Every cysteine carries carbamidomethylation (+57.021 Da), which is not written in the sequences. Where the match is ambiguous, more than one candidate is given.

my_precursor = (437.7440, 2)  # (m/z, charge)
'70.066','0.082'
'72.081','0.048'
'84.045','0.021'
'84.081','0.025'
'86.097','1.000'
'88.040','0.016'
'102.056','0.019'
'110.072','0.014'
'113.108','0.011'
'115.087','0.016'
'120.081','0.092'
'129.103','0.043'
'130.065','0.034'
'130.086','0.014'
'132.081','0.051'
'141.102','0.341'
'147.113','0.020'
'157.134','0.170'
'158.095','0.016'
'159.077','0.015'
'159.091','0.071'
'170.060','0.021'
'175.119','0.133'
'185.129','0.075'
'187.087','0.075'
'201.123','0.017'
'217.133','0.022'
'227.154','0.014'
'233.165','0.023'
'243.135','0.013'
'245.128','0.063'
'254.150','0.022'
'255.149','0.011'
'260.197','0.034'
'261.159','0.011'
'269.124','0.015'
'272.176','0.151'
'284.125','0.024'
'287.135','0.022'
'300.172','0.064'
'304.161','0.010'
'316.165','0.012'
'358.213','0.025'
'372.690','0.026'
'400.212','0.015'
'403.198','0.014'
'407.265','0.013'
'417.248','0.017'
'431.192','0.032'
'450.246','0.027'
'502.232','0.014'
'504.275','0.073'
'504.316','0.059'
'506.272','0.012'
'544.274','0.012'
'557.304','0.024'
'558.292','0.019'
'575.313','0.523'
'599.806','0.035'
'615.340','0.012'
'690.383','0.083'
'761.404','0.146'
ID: LWASLER
ID confidence: confident, 99%
Modifications: none
Explained intensity: 58%
Backbone bonds with an ion: 6 of 6
Stretches of unproven order: none
Peak annotations:
'70.066','0.082' = unassigned
'72.081','0.048' = unassigned
'84.045','0.021' = Imm-E-H2O
'84.081','0.025' = unassigned
'86.097','1.000' = Imm-L/I
'88.040','0.016' = unassigned
'102.056','0.019' = Imm-E
'110.072','0.014' = unassigned
'113.108','0.011' = unassigned
'115.087','0.016' = unassigned
'120.081','0.092' = unassigned
'129.103','0.043' = unassigned
'130.065','0.034' = unassigned
'130.086','0.014' = unassigned
'132.081','0.051' = unassigned
'141.102','0.341' = unassigned
'147.113','0.020' = unassigned
'157.134','0.170' = unassigned
'158.095','0.016' = y1-NH3
'159.077','0.015' = int(AS)
'159.091','0.071' = Imm-W
'170.060','0.021' = unassigned
'175.119','0.133' = y1
'185.129','0.075' = unassigned
'187.087','0.075' = unassigned
'201.123','0.017' = int(SL)
'217.133','0.022' = unassigned
'227.154','0.014' = unassigned
'233.165','0.023' = unassigned
'243.135','0.013' = int(LE)
'245.128','0.063' = unassigned
'254.150','0.022' = unassigned
'255.149','0.011' = unassigned
'260.197','0.034' = unassigned
'261.159','0.011' = unassigned
'269.124','0.015' = unassigned
'272.176','0.151' = a2
'284.125','0.024' = unassigned
'287.135','0.022' = y2-NH3
'300.172','0.064' = b2
'304.161','0.010' = y2
'316.165','0.012' = unassigned
'358.213','0.025' = unassigned
'372.690','0.026' = y6-NH3(2+)
'400.212','0.015' = y3-NH3
'403.198','0.014' = unassigned
'407.265','0.013' = unassigned
'417.248','0.017' = y3
'431.192','0.032' = unassigned
'450.246','0.027' = unassigned
'502.232','0.014' = unassigned
'504.275','0.073' = y4
'504.316','0.059' = unassigned
'506.272','0.012' = unassigned
'544.274','0.012' = unassigned
'557.304','0.024' = y5-H2O
'558.292','0.019' = y5-NH3
'575.313','0.523' = y5
'599.806','0.035' = unassigned
'615.340','0.012' = unassigned
'690.383','0.083' = unassigned
'761.404','0.146' = y6

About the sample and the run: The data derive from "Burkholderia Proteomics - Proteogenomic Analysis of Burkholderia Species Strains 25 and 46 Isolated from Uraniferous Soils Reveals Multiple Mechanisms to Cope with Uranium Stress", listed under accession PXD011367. The sample material stems from Burkholderia sp. H5.7(2011). Recorded for this sample: strain: SRS-46; genome: SAMN08567954; material: cells; treatment: untreated (no uranium); dose: 0 µM uranium; time: 1 day; medium: 4 M medium with 0.04% yeast extract. Enzymatic digestion was performed using trypsin. Mass spectrometer: Q Exactive.